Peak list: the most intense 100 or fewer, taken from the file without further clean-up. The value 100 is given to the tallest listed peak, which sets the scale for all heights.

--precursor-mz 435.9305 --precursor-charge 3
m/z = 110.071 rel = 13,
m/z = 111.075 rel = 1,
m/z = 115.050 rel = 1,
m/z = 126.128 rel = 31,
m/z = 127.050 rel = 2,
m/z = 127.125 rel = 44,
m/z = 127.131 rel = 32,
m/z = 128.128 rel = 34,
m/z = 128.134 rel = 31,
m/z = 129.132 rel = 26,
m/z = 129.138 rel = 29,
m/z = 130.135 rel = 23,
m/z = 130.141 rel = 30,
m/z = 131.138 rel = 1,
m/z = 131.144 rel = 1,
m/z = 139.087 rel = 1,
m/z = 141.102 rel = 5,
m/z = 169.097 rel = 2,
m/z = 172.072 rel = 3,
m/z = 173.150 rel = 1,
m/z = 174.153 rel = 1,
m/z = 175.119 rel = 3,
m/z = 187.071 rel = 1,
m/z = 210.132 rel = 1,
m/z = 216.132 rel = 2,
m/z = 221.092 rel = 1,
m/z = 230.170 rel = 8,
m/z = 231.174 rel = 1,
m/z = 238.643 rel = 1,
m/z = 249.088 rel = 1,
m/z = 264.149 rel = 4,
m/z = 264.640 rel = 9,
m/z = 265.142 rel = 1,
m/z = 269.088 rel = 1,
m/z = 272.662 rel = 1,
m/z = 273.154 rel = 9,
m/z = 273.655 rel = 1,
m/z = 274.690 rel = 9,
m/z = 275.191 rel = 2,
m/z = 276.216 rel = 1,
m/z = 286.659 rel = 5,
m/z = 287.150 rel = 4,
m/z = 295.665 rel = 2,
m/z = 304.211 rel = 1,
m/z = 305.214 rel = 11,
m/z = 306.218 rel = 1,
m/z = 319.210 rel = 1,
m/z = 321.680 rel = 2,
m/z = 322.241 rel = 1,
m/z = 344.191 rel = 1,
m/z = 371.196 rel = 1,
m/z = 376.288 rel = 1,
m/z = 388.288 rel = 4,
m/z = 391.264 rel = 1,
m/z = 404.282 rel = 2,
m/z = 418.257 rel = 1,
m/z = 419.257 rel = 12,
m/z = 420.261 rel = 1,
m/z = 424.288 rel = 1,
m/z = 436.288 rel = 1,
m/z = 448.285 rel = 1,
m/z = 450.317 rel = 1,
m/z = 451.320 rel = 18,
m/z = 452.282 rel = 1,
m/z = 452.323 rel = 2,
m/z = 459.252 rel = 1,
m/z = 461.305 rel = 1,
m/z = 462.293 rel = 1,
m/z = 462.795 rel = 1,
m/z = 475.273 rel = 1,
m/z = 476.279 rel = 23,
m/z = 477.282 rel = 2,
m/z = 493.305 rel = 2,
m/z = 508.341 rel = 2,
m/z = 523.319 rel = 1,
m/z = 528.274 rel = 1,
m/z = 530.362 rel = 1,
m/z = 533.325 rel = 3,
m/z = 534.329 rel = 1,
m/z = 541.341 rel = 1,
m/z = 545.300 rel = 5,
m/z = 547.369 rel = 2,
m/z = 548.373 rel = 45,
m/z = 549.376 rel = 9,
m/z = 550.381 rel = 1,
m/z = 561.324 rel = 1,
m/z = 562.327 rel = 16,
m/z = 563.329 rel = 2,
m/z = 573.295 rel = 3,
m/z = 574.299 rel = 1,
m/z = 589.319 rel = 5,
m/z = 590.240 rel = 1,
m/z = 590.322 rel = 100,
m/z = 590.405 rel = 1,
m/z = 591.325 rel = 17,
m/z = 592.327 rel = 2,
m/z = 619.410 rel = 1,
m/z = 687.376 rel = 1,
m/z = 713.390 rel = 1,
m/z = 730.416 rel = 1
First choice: [TMTpro]-NGNPAPK[TMTpro]
P(correct): 0.99
Mods: a TMTpro tag on the N-terminus and a TMTpro tag on K7
Error: -0.1 ppm
Explained intensity: 83%
Backbone bonds with an ion: 6 of 6
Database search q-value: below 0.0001
Organism: Homo sapiens
Precursor neutral mass: 1304.770 Da
Order not shown by the fragments: none
Fragment ions:
  451.320 y1
  548.373 y2
  274.690 y2^2
  619.410 y3
  419.257 b1
  476.279 b2
  590.322 b3
  687.376 b4
  530.362 y2-18
  459.252 b2-17
  573.295 b3-17
  391.264 a1
  448.285 a2
  562.327 a3
  141.102 internal-PA-28
  169.097 internal-PA
  172.072 internal-GN
  305.214 tag ion
  126.128 reporter ion
  127.125 reporter ion
  127.131 reporter ion
  128.128 reporter ion
  128.134 reporter ion
  129.132 reporter ion
  129.138 reporter ion
  130.135 reporter ion
  130.141 reporter ion
  131.138 reporter ion
  131.144 reporter ion
  275.191 y2^2 13C
  306.218 tag ion 13C
  420.261 b1 13C
  452.323 y1 13C
  477.282 b2 13C
  549.376 y2 13C
  550.381 y2 13C2
  563.329 a3 13C
  574.299 b3-17 13C
  591.325 b3 13C
  592.327 b3 13C2

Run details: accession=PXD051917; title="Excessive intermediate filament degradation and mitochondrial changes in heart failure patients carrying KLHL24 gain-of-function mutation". Species sampled: Homo sapiens. Proteins were subjected to digestion with trypsin. Precursors were fragmented using HCD; instrument: Orbitrap Exploris 480.